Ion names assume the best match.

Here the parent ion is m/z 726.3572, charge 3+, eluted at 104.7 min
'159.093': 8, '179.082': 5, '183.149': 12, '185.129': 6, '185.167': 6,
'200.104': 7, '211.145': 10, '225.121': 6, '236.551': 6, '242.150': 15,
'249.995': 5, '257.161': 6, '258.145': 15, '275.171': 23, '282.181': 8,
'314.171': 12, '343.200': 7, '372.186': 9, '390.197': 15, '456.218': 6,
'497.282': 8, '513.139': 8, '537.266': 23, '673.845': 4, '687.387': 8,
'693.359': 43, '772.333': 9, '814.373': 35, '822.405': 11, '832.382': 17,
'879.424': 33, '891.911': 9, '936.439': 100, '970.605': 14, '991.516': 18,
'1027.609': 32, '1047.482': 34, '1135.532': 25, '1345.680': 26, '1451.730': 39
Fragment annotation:
- 275.171: y2 +QK
- 390.197: y3 +D
- 537.266: y4 +F
- 693.359: y6 +GV
- 822.405: y7 +E
- 879.424: y8 +G
- 936.439: y9 +G
- 1135.532: y11 +AQ
- 1345.680: y13 +PL
- 242.150: b2 +IQ
- 343.200: b3 +T
- 832.382: b7
- 257.161: y2-H2O
- 258.145: y2-NH3
- 372.186: y3-H2O
- 1047.482: y10-NH3
- 225.121: b2-NH3
- 814.373: b7-H2O
- 183.149: internal PL-CO
- 185.129: internal LA
- 200.104: internal AQ
- 211.145: internal PL
- 282.181: internal PLA
- 159.093: immonium W
Match: IQTESWSPLAQGGEGVFDQK
Confidence in the match: 99%
Other contenders: none
Molecular formula: C96H145N25O33
Calculated mass: 2176.0437 Da
Precursor mass error: +2.8 ppm
Matched intensity: 72%
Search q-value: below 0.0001

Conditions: organism=Salmonella enterica subsp. enterica serovar Typhimurium str. 14028S. The study examines how Salmonella Typhimurium adapts its proteome to growth outside the host, combining nutrient-rich (LB) or minimal (PCN) medium with growth temperatures from 8 °C to 37 °C. Whole-cell lysates of wild-type cultures at late-log phase were analysed by label-free quantification, with three biological replicates per condition. Each lower temperature was compared with 37 °C in the same medium. Recorded for this sample: strain: 14028s (NCTC 12023); genotype: wild type; material: whole cell lysate; treatment: growth temperature 20 °C; medium: LB medium. The proteins underwent trypsin digestion. Spectra from Q Exactive.